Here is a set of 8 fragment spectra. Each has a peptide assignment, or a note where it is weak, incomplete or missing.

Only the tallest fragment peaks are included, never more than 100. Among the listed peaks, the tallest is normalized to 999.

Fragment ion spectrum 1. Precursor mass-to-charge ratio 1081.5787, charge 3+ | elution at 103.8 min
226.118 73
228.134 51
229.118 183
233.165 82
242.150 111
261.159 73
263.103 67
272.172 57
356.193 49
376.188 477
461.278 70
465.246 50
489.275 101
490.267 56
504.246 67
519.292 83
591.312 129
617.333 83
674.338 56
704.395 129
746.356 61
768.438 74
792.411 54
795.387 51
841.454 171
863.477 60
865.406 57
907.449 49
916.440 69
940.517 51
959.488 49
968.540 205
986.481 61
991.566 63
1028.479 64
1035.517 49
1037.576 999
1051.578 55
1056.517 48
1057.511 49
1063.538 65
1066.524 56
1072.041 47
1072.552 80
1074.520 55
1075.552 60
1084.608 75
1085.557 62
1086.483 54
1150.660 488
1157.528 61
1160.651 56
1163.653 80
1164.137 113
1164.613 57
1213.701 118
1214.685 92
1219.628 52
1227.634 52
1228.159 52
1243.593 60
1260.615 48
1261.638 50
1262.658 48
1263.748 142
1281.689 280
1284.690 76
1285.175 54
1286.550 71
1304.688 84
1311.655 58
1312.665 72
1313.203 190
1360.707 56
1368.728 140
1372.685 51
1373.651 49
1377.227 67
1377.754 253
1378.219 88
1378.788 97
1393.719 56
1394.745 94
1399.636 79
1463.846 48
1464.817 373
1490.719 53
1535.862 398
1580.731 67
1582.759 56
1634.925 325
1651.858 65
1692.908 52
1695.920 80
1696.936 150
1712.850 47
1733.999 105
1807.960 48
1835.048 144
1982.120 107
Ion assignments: 490.267 -> y4 | 591.312 -> y5 | 704.395 -> y6 | 841.454 -> y7 | 940.517 -> y8 | 1037.576 -> y9 | 519.292 -> y9 2+ | 1150.660 -> y10 | 1263.748 -> y11 | 1464.817 -> y13 | 1535.862 -> y14 | 768.438 -> y14 2+ | 1634.925 -> y15 | 1733.999 -> y16 | 1835.048 -> y17 | 1982.120 -> y18 | 991.566 -> y18 2+ | 1084.608 -> y19 2+ | 1163.653 -> y21 2+ | 1284.690 -> y23 2+ | 1313.203 -> y24 2+ | 1377.227 -> y25 2+ | 229.118 -> b2 | 376.188 -> b3 | 489.275 -> b4 | 617.333 -> b5 | 1074.520 -> b10 | 1260.615 -> b11 | 1304.688 -> y24-NH3 2+ | 1368.728 -> y25-NH3 2+ | 1056.517 -> b10-H2O | 1057.511 -> b10-NH3 | 1243.593 -> b11-NH3 | 1490.719 -> b13-H2O | 461.278 -> a4 | 1075.552 -> precursor-NH3 3+ | 228.134 -> int NI | 233.165 -> int FL-CO | 242.150 -> int LQ | 261.159 -> int FL | 263.103 -> int DF | 504.246 -> int DFLQ
Leading candidate: IDFLQGNQSAWFTVVASNILPVHITSLDR as its M+1 isotope, 99%
Monoisotopic mass: 3240.6931 Da
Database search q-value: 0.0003
Source protein: Nitric oxide-associated protein 1 (NOA1, Q8NC60)
Observed mass: 3241.714 Da (M+1 peak)

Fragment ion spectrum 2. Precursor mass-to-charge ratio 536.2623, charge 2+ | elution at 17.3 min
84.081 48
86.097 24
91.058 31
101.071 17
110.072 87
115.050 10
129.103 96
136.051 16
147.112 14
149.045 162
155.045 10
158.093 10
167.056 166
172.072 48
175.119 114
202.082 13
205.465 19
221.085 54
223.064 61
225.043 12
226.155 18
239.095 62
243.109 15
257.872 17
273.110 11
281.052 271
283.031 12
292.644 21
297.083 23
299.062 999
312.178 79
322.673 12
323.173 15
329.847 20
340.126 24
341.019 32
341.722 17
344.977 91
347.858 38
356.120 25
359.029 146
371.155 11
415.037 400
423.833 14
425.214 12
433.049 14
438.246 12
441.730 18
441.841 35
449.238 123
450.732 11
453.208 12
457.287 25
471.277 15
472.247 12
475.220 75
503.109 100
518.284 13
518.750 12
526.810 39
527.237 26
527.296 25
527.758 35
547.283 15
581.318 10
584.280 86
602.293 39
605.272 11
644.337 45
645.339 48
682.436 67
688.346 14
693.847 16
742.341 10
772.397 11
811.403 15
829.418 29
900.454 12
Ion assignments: 175.119 -> y1 | 312.178 -> y2 | 449.238 -> y3 | 602.293 -> y4 | 772.397 -> y6 | 829.418 -> y7 | 900.454 -> y8 | 450.732 -> y8 2+ | 172.072 -> b2 | 243.109 -> b3 | 158.093 -> y1-NH3 | 584.280 -> y4-H2O | 155.045 -> b2-NH3 | 340.126 -> b5-NH3 | 453.208 -> b6-NH3 | 742.341 -> b8-H2O | 86.097 -> imm. L/I | 110.072 -> imm. H
Leading candidate: GNAGGLH(ox)HHR, 75%
Observed mass: 1070.510 Da

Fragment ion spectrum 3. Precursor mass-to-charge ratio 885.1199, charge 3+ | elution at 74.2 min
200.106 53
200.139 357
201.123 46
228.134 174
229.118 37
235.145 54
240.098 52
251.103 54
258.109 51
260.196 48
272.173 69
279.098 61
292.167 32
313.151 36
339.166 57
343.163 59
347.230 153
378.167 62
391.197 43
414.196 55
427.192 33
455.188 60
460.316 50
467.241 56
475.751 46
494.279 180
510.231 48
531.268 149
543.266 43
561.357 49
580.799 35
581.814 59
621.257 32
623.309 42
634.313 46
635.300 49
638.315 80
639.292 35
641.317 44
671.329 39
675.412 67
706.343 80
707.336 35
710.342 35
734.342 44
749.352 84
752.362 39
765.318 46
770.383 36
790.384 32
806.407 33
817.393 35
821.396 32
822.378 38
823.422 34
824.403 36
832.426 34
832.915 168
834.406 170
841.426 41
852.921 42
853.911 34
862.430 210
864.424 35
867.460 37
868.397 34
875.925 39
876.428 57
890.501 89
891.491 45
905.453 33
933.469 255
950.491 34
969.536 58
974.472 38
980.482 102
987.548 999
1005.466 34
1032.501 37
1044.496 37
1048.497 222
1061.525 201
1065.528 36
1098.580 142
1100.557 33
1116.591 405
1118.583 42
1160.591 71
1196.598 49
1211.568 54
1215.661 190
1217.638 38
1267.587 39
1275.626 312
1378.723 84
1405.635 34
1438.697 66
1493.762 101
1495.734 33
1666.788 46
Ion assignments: 260.196 -> y2 | 347.230 -> y3 | 460.316 -> y4 | 561.357 -> y5 | 675.412 -> y6 | 890.501 -> y8 | 987.548 -> y9 | 494.279 -> y9 2+ | 1116.591 -> y10 | 1215.661 -> y11 | 1378.723 -> y12 | 1493.762 -> y13 | 228.134 -> b2 | 391.197 -> b3 | 634.313 -> b5 | 749.352 -> b6 | 862.430 -> b7 | 933.469 -> b8 | 467.241 -> b8 2+ | 1061.525 -> b9 | 531.268 -> b9 2+ | 1160.591 -> b10 | 580.799 -> b10 2+ | 1275.626 -> b11 | 638.315 -> b11 2+ | 1438.697 -> b12 | 1666.788 -> b14 | 969.536 -> y9-H2O | 1098.580 -> y10-H2O | 1044.496 -> b9-NH3 | 200.139 -> a2 | 201.123 -> int IS | 229.118 -> int DI | 251.103 -> int DY-CO | 279.098 -> int DY | 292.167 -> int YK | 313.151 -> int PSQ | 343.163 -> int QVD | 378.167 -> int VDY | 414.196 -> int AQVD | 427.192 -> int PSQN
Leading candidate: (cam)-GIYKDDIAQVDYVEPSQNTISLK, 65%
Observed mass: 2652.338 Da

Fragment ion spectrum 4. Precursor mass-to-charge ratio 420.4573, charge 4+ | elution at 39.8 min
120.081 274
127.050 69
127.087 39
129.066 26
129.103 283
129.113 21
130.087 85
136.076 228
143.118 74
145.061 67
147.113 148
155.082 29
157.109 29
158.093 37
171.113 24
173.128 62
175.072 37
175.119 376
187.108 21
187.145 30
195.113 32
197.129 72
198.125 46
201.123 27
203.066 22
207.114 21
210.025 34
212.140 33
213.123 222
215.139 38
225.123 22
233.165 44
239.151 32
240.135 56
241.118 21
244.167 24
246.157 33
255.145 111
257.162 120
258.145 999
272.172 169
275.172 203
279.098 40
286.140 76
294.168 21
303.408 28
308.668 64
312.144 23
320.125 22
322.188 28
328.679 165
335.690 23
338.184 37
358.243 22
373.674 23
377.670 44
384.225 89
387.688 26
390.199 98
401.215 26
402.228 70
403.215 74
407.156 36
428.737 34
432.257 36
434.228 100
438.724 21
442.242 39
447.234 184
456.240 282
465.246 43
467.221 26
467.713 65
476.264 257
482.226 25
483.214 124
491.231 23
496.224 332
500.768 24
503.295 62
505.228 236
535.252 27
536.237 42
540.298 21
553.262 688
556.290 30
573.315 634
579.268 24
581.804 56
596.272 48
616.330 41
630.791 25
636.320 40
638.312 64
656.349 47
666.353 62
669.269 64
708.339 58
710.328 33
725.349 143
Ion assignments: 175.119 -> y1 | 272.172 -> y2 | 476.264 -> y4 | 573.315 -> y5 | 335.690 -> y6 2+ | 294.168 -> b2 | 377.670 -> b5 2+ | 505.228 -> b8 2+ | 630.791 -> b11 2+ | 157.109 -> y1-H2O | 158.093 -> y1-NH3 | 255.145 -> y2-NH3 | 556.290 -> y5-NH3 | 432.257 -> b3-H2O | 656.349 -> b5-H3PO4 | 328.679 -> b5-H3PO4 2+ | 467.713 -> b7-H2O 2+ | 456.240 -> b8-H3PO4 2+ | 496.224 -> b8-H2O 2+ | 581.804 -> b11-H3PO4 2+ | 129.113 -> a1 | 120.081 -> imm. F
Leading candidate: RHRHS(ph)PTGPPGFPR, 85%
Monoisotopic mass: 1677.8002 Da
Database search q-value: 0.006
Source protein: RNA-binding protein 10 (RBM10, P98175)
Observed mass: 1677.800 Da

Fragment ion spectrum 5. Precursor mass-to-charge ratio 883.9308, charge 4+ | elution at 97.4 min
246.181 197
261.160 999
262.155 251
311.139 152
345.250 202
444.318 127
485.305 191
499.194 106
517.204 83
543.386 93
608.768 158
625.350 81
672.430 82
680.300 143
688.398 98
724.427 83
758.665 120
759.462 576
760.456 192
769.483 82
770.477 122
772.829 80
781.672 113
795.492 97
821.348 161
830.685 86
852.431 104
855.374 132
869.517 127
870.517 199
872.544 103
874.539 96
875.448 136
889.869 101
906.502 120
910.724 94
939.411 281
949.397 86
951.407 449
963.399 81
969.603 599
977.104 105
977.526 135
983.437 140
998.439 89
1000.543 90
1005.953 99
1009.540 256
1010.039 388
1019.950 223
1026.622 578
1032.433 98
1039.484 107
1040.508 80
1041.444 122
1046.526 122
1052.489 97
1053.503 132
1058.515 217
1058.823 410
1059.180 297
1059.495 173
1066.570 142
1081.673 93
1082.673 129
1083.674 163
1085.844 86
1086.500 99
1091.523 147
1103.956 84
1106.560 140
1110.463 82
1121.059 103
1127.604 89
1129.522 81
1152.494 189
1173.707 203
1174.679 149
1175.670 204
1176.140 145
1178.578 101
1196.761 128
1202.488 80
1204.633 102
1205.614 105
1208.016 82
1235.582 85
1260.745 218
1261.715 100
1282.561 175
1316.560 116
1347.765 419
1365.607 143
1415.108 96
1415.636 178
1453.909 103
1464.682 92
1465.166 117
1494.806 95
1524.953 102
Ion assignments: 246.181 -> y2 | 345.250 -> y3 | 444.318 -> y4 | 543.386 -> y5 | 672.430 -> y6 | 759.462 -> y7 | 872.544 -> y8 | 969.603 -> y9 | 485.305 -> y9 2+ | 1026.622 -> y10 | 1173.707 -> y11 | 1347.765 -> y13 | 1494.806 -> y14 | 1235.582 -> y22 2+ | 1039.484 -> y28 3+ | 1058.515 -> y29 3+ | 1091.523 -> y30 3+ | 261.160 -> b2 | 1019.950 -> b18 2+ | 1282.561 -> b23 2+ | 1464.682 -> y26-H2O 2+ | 1465.166 -> y26-NH3 2+ | 1046.526 -> b10-NH3
Leading candidate: LFVGGLNFNTDEQALEDHFSSFGPISEVVVVK plus a calcium ion in place of two protons (+37.947 Da), site not determined, 90%
Source protein: RNA-binding protein 3 (RBM3, P98179)
Observed mass: 3531.694 Da

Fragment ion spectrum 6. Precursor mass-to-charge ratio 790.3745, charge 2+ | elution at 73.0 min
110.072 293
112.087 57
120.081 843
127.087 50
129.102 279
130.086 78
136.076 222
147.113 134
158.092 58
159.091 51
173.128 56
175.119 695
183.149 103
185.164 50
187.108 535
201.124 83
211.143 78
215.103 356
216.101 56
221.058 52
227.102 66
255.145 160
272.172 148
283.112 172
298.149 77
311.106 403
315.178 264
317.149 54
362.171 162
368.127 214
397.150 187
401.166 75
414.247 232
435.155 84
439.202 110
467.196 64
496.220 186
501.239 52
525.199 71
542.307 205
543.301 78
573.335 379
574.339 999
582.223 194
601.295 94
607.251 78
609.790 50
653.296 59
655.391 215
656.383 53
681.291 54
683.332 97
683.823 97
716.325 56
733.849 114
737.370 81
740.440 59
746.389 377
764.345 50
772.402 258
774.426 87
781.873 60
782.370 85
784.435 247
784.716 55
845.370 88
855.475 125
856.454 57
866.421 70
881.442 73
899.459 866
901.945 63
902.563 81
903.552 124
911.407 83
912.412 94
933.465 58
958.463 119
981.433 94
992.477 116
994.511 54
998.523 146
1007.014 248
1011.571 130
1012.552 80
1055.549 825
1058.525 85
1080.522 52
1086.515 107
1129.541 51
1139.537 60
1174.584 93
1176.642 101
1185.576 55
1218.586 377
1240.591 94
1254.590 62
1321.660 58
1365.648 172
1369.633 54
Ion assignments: 175.119 -> y1 | 764.345 -> y6 | 911.407 -> y7 | 1139.537 -> y9 | 1240.591 -> y10 | 1369.633 -> y11 | 733.849 -> y12 2+ | 211.143 -> b2 | 158.092 -> y1-NH3 | 183.149 -> a2 | 781.873 -> precursor-NH3 2+ | 112.087 -> imm. R-NH3 | 120.081 -> imm. F | 782.370 -> precursor-NH3 2+ iso1 | 912.412 -> y7 iso1
Leading candidate: LPETN(deam)LFETEETR, 35%
Observed mass: 1578.734 Da

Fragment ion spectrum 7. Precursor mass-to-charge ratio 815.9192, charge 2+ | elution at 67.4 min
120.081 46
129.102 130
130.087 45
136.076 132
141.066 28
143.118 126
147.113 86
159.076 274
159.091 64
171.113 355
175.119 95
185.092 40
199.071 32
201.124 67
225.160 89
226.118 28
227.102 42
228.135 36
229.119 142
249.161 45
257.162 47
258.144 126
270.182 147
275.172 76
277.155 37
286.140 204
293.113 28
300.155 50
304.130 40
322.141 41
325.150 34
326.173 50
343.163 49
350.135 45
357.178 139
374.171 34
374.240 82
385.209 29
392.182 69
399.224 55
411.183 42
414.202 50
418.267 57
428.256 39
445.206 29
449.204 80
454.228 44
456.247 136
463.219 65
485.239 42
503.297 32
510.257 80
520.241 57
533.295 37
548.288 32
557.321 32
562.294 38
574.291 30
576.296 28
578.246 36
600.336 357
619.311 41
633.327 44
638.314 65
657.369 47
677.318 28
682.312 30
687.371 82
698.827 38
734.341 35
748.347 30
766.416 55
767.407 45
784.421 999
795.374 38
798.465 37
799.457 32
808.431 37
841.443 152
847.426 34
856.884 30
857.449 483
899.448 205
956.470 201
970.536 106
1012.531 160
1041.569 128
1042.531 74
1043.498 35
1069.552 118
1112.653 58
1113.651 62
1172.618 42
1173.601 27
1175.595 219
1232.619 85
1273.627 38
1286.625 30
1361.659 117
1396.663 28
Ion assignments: 147.113 -> y1 | 275.172 -> y2 | 374.240 -> y3 | 600.336 -> y5 | 687.371 -> y6 | 784.421 -> y7 | 899.448 -> y8 | 1012.531 -> y9 | 1175.595 -> y10 | 1361.659 -> y11 | 171.113 -> b2 | 270.182 -> b3 | 456.247 -> b4 | 619.311 -> b5 | 847.426 -> b7 | 129.102 -> y1-H2O | 130.087 -> y1-NH3 | 257.162 -> y2-H2O | 258.144 -> y2-NH3 | 766.416 -> y7-H2O | 143.118 -> a2 | 185.092 -> int PS | 201.124 -> int LD-CO | 227.102 -> int PE | 228.135 -> int VQ | 229.119 -> int LD | 249.161 -> int YL-CO | 277.155 -> int YL | 286.140 -> int VE(cam) | 322.141 -> int E(cam)Y-CO | 326.173 -> int LDP | 350.135 -> int E(cam)Y | 357.178 -> int AVE(cam) | 392.182 -> int YLD | 445.206 -> int E(cam)YL-H2O | 449.204 -> int VE(cam)Y | 454.228 -> int PEVQ | 463.219 -> int E(cam)YL | 510.257 -> int PSPEV | 520.241 -> int AVE(cam)Y | 578.246 -> int E(cam)YLD | 638.314 -> int PSPEVQ | 136.076 -> imm. Y
Leading candidate: VAVE(cam)YLDPSPEVQK, 75%
Observed mass: 1629.824 Da

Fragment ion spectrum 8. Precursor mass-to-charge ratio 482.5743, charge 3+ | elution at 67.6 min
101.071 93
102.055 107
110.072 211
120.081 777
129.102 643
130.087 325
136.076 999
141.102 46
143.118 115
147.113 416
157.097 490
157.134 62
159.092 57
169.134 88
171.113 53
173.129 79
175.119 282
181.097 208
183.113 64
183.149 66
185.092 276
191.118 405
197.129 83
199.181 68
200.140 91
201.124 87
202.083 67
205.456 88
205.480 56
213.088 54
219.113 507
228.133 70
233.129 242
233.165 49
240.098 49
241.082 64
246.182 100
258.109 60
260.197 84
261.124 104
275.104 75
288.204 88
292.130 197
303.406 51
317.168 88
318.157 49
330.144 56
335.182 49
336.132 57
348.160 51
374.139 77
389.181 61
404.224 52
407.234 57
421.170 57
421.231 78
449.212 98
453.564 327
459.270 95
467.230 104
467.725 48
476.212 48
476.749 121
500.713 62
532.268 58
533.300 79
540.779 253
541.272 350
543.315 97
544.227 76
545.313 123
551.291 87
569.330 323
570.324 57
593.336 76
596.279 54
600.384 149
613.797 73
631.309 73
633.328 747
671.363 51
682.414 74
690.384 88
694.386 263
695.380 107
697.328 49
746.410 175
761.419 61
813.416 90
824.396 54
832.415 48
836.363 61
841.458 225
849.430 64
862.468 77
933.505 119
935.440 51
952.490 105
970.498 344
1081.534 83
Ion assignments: 147.113 -> y1 | 246.182 -> y2 | 593.336 -> y5 | 694.386 -> y6 | 841.458 -> y7 | 421.231 -> y7 2+ | 970.498 -> y8 | 631.309 -> y10 2+ | 453.564 -> y11 3+ | 185.092 -> b2 | 348.160 -> b3 | 476.212 -> b4 | 544.227 -> b9 2+ | 129.102 -> y1-H2O | 130.087 -> y1-NH3 | 952.490 -> y8-H2O | 476.749 -> y8-H2O 2+ | 1081.534 -> y9-NH3 | 540.779 -> y9-H2O 2+ | 541.272 -> y9-NH3 2+ | 330.144 -> b3-H2O | 157.097 -> a2 | 336.132 -> int TD(-h2o)H | 389.181 -> int PYQ | 421.170 -> int YQE | 449.212 -> int TD(-h2o)HL | 101.071 -> imm. Q | 102.055 -> imm. E | 110.072 -> imm. H | 120.081 -> imm. F | 136.076 -> imm. Y
Leading candidate: SPYQEFTD(-h2o)HLVK, 70%; or SPYQEFT(-h2o)DHLVK, 15%
Positional isomers that this scan does not fully resolve.
Source protein: Small ribosomal subunit protein uS5 (RPS2, P15880)
Observed mass: 1444.701 Da

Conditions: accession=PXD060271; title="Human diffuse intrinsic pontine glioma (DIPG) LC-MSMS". The sample originates from Homo sapiens. Digested with trypsin. Spectra were recorded on Q Exactive HF using HCD fragmentation.